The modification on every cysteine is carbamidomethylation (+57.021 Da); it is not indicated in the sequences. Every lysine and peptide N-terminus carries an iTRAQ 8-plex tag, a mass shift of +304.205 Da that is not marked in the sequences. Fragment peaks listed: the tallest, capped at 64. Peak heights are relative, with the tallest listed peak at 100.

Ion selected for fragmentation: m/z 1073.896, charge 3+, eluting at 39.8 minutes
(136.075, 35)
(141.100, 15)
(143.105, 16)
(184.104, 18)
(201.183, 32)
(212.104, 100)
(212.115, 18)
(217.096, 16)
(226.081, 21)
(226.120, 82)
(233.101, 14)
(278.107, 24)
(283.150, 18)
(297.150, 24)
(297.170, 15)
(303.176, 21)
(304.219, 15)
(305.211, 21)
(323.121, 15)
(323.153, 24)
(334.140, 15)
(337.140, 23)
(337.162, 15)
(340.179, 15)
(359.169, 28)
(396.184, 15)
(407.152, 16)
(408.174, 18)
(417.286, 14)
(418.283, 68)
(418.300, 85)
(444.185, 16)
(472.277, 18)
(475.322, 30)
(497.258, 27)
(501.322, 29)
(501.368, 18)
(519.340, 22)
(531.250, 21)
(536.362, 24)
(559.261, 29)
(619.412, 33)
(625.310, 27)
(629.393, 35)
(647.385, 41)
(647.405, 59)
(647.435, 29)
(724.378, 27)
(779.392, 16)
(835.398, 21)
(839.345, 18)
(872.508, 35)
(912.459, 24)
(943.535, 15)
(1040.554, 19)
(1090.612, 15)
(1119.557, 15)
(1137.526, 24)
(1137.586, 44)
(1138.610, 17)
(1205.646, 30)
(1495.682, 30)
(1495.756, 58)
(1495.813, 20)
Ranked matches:
- LTQPQAFDYNEIPNFPQSTVQGHAGR: 99%
Molecular formula: C136[13C]7H215N40[15N]O44 | Theoretical neutral mass: 3218.6052 Da | Intensity explained: 47% | Backbone bonds with an ion: 14 of 25 | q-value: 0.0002 | Organism: Rattus norvegicus
Matched peaks: 212.104 -> y4-NH3(2+), 418.300 -> b1, 647.405 -> b3, 1495.756 -> y14, 1137.586 -> y11, 872.508 -> b5, 136.075 -> imm Y, 629.393 -> b3-H2O, 619.412 -> a3, 1205.646 -> b8, 501.322 -> b2-H2O, 359.169 -> int. PNF, 625.310 -> y6, 724.378 -> y7, 497.258 -> y5, 912.459 -> y9, 519.340 -> b2, 303.176 -> y3, 305.211 -> tag ion, 407.152 -> int. YNE, 1090.612 -> b7, 1119.557 -> y11-H2O, 334.140 -> int. AFD, 943.535 -> b6

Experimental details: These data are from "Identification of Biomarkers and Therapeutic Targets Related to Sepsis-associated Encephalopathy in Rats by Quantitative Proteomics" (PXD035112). Taxonomy: Rattus norvegicus. enzyme=trypsin. Instrument for these spectra: TripleTOF 5600.